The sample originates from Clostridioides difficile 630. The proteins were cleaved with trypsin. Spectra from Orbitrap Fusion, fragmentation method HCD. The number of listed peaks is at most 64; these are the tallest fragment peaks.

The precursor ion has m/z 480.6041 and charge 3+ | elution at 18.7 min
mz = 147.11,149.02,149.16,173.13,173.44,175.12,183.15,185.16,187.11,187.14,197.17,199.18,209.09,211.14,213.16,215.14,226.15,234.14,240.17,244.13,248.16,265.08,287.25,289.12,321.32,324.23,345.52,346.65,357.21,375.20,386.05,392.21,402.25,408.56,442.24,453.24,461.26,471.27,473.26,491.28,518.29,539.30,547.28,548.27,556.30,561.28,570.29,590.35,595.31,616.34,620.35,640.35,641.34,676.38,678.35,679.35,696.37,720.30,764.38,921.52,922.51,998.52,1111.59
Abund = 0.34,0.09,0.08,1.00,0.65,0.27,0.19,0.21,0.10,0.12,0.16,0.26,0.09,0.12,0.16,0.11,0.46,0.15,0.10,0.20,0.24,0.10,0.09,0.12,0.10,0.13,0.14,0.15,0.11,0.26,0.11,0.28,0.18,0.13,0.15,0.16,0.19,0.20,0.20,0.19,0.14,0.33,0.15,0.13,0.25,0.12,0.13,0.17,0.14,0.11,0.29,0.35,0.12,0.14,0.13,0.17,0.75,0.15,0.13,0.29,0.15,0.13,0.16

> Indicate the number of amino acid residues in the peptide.
Residues: 12.

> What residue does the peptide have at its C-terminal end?
Residue: arginine (R).

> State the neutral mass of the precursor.
Multiplying (m/z − 1.00728) by 3 gives a neutral mass of 1438.790 Da.

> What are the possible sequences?
SIKLDDKTHNLR
Assignment confidence: 99%
Runners-up: -

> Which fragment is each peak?
173.13,a2
640.35,y5
539.30,y4
620.35,y10²⁺
392.21,b7-NH3²⁺
175.12,y1
556.30,y9²⁺
402.25,y3
1111.59,y9
547.28,y9-H2O²⁺
442.24,y7²⁺
998.52,y8
357.21,int. KLD

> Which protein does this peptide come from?
MrfA-like Zn-binding domain-containing protein (CD630_31500, Q184Z0), residues 2 to 13.

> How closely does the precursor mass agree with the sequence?
Calculated m/z 480.6037 implies an error of +0.9 ppm.

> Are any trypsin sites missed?
The count is 2, after K3 and K7.